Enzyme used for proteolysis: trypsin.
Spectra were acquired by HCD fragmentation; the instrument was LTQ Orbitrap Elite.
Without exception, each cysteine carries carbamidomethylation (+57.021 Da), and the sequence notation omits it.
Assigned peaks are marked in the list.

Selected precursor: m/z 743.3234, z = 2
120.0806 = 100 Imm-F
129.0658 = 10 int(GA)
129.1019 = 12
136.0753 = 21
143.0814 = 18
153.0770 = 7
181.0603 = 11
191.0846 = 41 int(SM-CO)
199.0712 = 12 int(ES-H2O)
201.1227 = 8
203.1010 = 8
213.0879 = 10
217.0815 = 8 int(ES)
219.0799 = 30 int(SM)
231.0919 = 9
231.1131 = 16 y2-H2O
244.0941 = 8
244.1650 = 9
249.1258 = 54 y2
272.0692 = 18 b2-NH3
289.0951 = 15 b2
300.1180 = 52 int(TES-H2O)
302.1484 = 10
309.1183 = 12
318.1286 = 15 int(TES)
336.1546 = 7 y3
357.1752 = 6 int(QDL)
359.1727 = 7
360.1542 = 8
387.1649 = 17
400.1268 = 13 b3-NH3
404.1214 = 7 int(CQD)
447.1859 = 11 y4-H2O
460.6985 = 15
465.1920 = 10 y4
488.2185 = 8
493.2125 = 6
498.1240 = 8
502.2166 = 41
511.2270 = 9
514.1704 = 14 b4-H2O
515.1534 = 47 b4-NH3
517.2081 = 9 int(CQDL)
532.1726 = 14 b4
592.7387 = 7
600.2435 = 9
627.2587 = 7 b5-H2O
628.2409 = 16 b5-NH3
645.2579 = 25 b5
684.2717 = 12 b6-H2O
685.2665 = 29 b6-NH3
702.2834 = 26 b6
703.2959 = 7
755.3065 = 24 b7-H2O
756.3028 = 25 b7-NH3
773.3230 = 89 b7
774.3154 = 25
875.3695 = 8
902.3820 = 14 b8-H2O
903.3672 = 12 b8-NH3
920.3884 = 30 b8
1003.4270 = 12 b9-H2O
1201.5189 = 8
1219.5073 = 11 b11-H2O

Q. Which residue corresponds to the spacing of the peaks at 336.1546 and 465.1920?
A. The gap comes to 129.0374. The residue that fits is glutamate (E), residue mass 129.0426.

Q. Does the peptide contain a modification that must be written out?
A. No, none.

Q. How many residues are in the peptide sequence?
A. Number of residues: 13.

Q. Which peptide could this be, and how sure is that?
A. {"QCQDLGAFTESMV": "99%"}

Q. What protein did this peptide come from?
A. Complement C3 (C3, P01024), residues 1645 to 1657.